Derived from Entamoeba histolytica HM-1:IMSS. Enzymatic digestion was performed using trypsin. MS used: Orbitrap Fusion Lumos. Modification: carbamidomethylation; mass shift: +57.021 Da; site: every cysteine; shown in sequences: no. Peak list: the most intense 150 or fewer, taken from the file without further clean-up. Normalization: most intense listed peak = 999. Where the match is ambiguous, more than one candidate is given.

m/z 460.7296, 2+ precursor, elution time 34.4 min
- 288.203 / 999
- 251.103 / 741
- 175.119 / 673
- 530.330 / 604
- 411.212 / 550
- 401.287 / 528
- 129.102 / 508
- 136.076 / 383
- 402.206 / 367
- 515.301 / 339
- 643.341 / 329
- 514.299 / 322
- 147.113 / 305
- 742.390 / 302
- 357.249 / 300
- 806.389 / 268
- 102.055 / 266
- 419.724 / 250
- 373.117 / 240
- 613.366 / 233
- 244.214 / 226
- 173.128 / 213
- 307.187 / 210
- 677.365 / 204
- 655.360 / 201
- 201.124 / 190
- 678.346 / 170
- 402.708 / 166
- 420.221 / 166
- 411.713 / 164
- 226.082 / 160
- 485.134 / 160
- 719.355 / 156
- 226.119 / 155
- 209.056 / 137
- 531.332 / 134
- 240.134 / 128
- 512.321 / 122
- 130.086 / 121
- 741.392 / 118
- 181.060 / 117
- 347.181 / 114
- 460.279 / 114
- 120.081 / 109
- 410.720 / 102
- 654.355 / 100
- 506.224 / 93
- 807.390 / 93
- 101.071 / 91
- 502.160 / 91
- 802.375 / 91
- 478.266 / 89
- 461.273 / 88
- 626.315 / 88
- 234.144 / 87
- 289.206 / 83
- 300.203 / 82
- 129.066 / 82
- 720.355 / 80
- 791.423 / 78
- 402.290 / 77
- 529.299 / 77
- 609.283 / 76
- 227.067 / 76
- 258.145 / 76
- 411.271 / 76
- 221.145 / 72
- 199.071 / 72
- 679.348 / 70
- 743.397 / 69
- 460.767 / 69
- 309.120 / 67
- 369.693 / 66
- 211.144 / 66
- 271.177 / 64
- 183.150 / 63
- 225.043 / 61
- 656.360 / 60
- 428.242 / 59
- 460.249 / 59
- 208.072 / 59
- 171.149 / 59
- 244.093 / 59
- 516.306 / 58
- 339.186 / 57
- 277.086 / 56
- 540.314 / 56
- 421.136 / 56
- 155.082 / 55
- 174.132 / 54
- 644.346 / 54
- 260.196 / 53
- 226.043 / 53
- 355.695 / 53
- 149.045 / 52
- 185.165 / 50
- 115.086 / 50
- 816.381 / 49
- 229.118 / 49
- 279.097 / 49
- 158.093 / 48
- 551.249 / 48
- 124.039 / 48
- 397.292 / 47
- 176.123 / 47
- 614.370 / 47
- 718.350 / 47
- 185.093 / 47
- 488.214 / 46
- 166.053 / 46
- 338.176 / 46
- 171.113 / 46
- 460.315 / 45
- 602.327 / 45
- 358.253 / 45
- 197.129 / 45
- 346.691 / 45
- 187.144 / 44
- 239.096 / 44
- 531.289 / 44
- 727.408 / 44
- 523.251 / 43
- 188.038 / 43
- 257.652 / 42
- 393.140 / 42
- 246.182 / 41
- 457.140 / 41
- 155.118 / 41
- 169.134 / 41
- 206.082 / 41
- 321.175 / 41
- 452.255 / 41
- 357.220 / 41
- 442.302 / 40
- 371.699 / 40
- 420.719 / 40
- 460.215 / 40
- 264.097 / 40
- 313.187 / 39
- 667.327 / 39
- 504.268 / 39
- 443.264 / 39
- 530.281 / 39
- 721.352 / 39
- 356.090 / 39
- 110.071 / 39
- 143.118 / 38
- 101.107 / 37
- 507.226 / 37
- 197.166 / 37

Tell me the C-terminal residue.
It is arginine (R).

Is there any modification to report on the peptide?
Yes. Present: oxidation on M3.

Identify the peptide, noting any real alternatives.
ENM(ox)ELLR 0.99

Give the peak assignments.
y1 at 175.119, y2 at 288.203, y3 at 401.287, y4 at 530.330, y5 at 677.365, y5++ at 339.186, b2 at 244.093, y1-NH3 at 158.093, y2-NH3 at 271.177, y4-H2O at 512.321, y5-CH4SO at 613.366, y5-CH4SO++ at 307.187, y6-CH4SO at 727.408, b2-H2O at 226.082, b2-NH3 at 227.067, b3-H2O at 373.117, b4-H2O at 502.160, a1 at 102.055, y1 isotope at 176.123, y2 isotope at 289.206, y3 isotope at 402.290, y4 isotope at 531.332, y5-CH4SO isotope at 614.370
Likely also present: DYNGDPIK (2+, m/z 461.22): y1 at 147.113, y2 at 260.196, b2 at 279.097, y3 at 357.249, b3 at 393.140, y5 at 529.299, y6 at 643.341